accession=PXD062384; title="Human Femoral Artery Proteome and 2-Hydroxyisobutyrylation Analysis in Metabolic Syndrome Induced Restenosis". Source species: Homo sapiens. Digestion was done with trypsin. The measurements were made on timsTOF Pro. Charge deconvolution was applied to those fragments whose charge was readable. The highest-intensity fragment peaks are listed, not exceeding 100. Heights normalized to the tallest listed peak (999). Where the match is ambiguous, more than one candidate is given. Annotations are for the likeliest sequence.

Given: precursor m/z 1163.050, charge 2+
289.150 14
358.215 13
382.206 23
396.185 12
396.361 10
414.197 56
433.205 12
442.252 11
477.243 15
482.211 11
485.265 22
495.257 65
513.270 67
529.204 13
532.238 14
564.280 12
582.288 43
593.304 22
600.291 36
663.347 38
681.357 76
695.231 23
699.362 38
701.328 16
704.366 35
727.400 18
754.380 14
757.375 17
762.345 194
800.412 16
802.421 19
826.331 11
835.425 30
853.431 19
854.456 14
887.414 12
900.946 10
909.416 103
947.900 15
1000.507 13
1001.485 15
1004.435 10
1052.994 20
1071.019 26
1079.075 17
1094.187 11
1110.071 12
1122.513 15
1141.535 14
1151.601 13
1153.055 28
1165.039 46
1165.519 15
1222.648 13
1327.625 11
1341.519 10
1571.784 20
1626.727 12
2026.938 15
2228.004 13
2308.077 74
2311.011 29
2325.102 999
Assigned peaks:
358.215: y4-18
396.185: b4-18
414.197: b4
495.257: b5-18
513.270: b5
582.288: b6-18
600.291: b6
681.357: b7-18
699.362: b7
762.345: y7
800.412: b8
853.431: b9-18
909.416: y8
1000.507: b10
1071.019: y20^2+
1626.727: y15
2325.102: prec
Interpretation: SPQTVSVTAETDTVFPC[Carbamidomethyl]EATGK
Assignment confidence: probable, 90%
Also possible: nothing close
PTMs: carbamidomethylation on C17
Theoretical neutral mass: 2324.0842 Da
Order not fixed by the main ion series: S1-P2, Q3-T4, A9-E10, T11-V14, P16-K22